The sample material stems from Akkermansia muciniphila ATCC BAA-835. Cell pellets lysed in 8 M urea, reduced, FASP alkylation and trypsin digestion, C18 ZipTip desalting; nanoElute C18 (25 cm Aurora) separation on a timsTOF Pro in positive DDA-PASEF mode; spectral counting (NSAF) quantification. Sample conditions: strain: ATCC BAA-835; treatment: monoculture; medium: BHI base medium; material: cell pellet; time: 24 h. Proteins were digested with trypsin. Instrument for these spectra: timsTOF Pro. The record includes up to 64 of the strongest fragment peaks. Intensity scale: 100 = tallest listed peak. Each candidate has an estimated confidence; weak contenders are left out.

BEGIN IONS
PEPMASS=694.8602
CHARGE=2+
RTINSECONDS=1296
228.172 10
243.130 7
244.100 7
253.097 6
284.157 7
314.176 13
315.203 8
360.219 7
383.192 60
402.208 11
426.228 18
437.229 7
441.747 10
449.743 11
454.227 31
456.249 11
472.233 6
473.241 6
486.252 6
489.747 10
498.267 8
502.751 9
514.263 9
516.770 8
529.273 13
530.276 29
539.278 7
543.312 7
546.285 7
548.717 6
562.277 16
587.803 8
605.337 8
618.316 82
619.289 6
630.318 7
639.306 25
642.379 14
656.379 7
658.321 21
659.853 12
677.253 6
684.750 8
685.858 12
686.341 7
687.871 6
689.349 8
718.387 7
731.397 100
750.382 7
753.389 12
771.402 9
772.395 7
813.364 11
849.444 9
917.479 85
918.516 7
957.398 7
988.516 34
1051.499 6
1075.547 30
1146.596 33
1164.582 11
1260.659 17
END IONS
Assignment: ELASAWLSNLER
Certainty: high, 99%
Molecular formula: C61H97N17O20; Calculated mass: 1387.7096 Da; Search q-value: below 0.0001; From protein: Serine/threonine protein kinase (Amuc_0589, B2UPE9); Location: 549-560; Taxon: Akkermansia muciniphila; Precursor neutral mass: 1387.706 Da; Residues whose order the peaks leave open: E1-L2, S8-R12
Interpreted peaks:
243.130 b2
314.176 b3
383.192 b4-H2O
454.227 b5-H2O
472.233 b5
486.252 y8-NH3 2+
514.263 y4-NH3
529.273 y9-H2O 2+
618.316 y5
630.318 a6
658.321 b6
685.858 precursor-H2O 2+
686.341 precursor-NH3 2+
731.397 y6
753.389 b7-H2O
771.402 b7
917.479 y7
988.516 y8
1075.547 y9
1146.596 y10